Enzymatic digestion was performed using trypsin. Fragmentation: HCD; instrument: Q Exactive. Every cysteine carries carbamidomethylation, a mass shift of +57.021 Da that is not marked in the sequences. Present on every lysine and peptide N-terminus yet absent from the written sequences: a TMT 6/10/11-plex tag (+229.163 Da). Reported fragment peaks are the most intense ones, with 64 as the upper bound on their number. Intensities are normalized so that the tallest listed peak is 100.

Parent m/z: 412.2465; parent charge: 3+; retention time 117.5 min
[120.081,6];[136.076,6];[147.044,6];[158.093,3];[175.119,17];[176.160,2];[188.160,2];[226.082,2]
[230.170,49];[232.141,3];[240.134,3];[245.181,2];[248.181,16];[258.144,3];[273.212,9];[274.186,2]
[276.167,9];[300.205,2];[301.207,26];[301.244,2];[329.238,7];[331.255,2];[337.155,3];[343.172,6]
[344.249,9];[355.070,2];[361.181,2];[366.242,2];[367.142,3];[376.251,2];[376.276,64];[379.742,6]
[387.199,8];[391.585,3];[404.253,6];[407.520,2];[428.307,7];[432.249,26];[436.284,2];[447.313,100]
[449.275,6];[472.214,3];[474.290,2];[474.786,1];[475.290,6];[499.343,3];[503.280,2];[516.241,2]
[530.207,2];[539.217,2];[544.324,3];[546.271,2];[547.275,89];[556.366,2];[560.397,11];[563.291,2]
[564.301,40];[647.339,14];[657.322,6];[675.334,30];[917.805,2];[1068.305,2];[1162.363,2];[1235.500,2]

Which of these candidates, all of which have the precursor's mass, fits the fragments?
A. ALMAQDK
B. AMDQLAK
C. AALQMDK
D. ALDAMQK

Option B. Ion matches (b and y): 2 for A, 7 for B, 3 for C and 2 for D.

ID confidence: 0.98
Matched peaks: 230.170 whole tag; 273.212 a1; 301.207 b1; 376.276 y1; 404.253 a2; 432.249 b2; 447.313 y2; 547.275 b3; 560.397 y3; 647.339 a4; 657.322 b4-H2O; 675.334 b4